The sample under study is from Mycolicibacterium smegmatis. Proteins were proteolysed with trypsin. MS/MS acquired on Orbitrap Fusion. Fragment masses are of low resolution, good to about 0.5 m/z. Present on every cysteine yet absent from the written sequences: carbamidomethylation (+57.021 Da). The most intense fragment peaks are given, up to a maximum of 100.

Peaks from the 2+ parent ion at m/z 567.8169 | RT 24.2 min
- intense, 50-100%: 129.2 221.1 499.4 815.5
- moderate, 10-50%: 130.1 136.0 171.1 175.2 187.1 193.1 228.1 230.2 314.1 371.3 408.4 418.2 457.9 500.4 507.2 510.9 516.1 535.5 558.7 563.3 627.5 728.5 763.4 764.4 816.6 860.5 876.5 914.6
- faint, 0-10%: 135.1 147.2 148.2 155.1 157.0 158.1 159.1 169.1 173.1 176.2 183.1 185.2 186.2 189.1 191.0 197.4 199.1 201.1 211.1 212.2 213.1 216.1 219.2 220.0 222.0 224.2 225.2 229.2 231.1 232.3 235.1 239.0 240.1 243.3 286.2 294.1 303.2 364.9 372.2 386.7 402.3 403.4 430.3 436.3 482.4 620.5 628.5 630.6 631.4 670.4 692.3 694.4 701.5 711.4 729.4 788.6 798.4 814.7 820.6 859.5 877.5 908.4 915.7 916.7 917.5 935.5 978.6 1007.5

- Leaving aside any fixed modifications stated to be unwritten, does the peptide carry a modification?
  No, nothing to report.

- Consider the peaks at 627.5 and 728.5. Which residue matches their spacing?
  The spacing of 101.0 matches threonine (T), whose residue mass is 101.0.

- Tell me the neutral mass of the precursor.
  That works out to 1133.619 Da: (m/z − 1.00728) × 2.

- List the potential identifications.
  {"GYVSTKPNIR": "near certain, 99%"}

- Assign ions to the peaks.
  136.0: imm. Y
175.2: y1
193.1: a2
221.1: b2
364.9: y6(2+)
402.3: y3
408.4: y7(2+)
457.9: y8(2+)
499.4: y4
500.4: y4 iso1
627.5: y5
628.5: y5 iso1
728.5: y6
729.4: y6 iso1
815.5: y7
816.6: y7 iso1
914.6: y8
915.7: y8 iso1

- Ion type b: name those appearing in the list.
  b2.